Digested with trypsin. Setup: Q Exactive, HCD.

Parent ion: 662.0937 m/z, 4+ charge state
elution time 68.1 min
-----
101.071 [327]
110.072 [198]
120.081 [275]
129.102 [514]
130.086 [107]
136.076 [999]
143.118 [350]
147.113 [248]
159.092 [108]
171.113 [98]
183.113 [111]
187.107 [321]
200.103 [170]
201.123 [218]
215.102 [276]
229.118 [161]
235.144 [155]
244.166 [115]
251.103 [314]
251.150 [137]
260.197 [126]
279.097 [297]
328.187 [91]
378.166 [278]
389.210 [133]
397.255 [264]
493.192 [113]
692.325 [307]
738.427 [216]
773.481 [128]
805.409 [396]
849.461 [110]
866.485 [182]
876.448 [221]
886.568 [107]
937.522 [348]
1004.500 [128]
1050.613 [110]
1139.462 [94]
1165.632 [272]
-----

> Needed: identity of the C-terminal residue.
K, that is, lysine.

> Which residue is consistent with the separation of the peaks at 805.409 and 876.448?
That is a gap of 71.039, so it matches alanine (A) (residue mass 71.037).

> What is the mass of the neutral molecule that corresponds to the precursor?
Evaluating 4 × (m/z − 1.00728) gives 2644.346 Da.

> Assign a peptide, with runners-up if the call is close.
GLYKDDIAQVDYVDLAQNQVHLK, 0.99

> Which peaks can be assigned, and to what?
136.076 Imm-Y, 129.102 y1-H2O, 805.409 b7, 143.118 a2, 937.522 y8, 101.071 Imm-Q, 187.107 int VD-CO, 251.103 int DY-CO, 692.325 b6, 279.097 int DY, 378.166 int VDY, 215.102 int VD, 1165.632 y10, 397.255 y3, 147.113 y1, 876.448 b8, 201.123 int DI-CO, 738.427 y6, 110.072 Imm-H, 866.485 y7, 200.103 int AQ, 229.118 int DI, 251.150 int HL, 1004.500 b9, 260.197 y2, 493.192 int DYVD, 1050.613 y9, 849.461 y7-NH3, 130.086 y1-NH3, 171.113 b2, 328.187 int VDL

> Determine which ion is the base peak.
m/z 136.076 = Imm-Y; the immonium ion of tyrosine.